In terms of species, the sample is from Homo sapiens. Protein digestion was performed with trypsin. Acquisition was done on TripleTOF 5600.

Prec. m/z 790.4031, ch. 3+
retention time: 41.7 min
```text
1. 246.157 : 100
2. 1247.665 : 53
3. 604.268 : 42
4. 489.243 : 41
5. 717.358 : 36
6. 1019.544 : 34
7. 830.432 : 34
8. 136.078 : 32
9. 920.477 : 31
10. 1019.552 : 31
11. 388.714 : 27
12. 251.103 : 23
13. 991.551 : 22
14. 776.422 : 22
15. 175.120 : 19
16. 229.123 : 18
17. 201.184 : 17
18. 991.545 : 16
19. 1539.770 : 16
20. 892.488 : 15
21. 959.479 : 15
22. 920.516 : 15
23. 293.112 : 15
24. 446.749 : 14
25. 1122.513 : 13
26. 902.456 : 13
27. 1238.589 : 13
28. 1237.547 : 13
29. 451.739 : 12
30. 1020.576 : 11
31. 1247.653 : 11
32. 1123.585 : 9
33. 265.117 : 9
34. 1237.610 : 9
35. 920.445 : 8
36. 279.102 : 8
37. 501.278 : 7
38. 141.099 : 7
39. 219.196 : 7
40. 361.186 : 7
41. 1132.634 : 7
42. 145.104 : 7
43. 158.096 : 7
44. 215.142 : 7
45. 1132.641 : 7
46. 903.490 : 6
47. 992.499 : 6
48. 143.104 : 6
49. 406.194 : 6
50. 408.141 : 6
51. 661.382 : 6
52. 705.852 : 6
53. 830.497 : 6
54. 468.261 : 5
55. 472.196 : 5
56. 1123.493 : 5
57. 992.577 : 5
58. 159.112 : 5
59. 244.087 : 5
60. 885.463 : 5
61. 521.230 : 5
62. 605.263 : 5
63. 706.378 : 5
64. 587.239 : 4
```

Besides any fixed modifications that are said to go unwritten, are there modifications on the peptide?
Yes, report an iTRAQ 8-plex tag on the N-terminus.

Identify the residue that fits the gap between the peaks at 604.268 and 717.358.
Delta = 113.090; match: leucine or isoleucine (L/I) (residue mass 113.084).

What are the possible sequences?
[iTRAQ8plex]-RAEDGSVIDYELIDQDAR
Chance of being right: 99%

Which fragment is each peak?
[(175.120, "y1"), (246.157, "y2"), (361.186, "y3"), (489.243, "y4"), (604.268, "y5"), (717.358, "y6"), (830.432, "y7"), (959.479, "y8"), (1237.547, "y10"), (661.382, "b3"), (776.422, "b4"), (388.714, "b4^2+"), (920.477, "b6"), (1019.544, "b7"), (1132.634, "b8"), (1247.653, "b9"), (705.852, "b10^2+"), (1539.770, "b11"), (158.096, "y1-NH3"), (587.239, "y5-NH3"), (902.456, "b6-H2O"), (451.739, "b6-H2O^2+"), (501.278, "b7-H2O^2+"), (991.551, "a7"), (265.117, "internal YE-CO"), (293.112, "internal YE"), (408.141, "internal DYE"), (136.078, "imm Y")]

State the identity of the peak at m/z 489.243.
mz=489.243; ion=y4; description=the last 4 residues (QDAR), charge 1+

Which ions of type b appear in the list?
b3, b4, b6, b7, b8, b9, b10 and b11.

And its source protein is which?
Annexin A2 (ANXA2, P07355), residues 179 to 196.

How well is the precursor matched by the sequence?
Calc. m/z 790.4011, error +2.6 ppm.